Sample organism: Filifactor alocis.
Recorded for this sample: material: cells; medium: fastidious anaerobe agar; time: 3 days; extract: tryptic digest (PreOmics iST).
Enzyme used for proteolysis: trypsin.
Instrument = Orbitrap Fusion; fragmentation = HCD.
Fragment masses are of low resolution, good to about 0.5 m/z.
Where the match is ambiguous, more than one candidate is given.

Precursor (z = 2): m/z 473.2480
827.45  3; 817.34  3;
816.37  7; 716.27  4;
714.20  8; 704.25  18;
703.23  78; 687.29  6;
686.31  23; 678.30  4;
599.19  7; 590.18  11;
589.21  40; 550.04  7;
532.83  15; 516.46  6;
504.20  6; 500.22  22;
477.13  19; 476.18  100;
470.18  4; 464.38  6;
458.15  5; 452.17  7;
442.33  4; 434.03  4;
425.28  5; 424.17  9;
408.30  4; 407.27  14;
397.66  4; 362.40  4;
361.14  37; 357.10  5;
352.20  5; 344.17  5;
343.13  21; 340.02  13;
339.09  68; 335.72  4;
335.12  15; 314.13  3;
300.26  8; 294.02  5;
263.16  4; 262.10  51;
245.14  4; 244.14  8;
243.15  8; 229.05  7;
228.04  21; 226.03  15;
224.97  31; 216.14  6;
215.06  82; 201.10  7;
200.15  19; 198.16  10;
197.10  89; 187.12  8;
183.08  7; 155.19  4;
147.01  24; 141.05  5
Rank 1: ELNIDVDK, near certain
Modifications: none
Chemical formula: C40H68N10O16
Explained intensity: 61%
Bond coverage: 7 of 7
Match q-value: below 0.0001
Protein: Large ribosomal subunit protein bL9 (rplI, D6GU43)
Protein positions: 104-111
Observed mass: 944.481 Da
Stretches of unproven order: none
Labelled peaks:
* 147.01 = y1
* 215.06 = a2
* 224.97 = b2-H2O
* 243.15 = b2
* 262.10 = y2
* 339.09 = b3-H2O
* 343.13 = y3-H2O or y6-H2O(2+)
* 357.10 = b3
* 361.14 = y3
* 452.17 = b4-H2O
* 458.15 = y4-H2O
* 470.18 = b4
* 476.18 = y4
* 477.13 = y4 iso1
* 589.21 = y5
* 590.18 = y5 iso1
* 686.31 = y6-NH3
* 687.29 = y6-NH3 iso1
* 703.23 = y6
* 704.25 = y6 iso1
* 816.37 = y7
* 817.34 = y7 iso1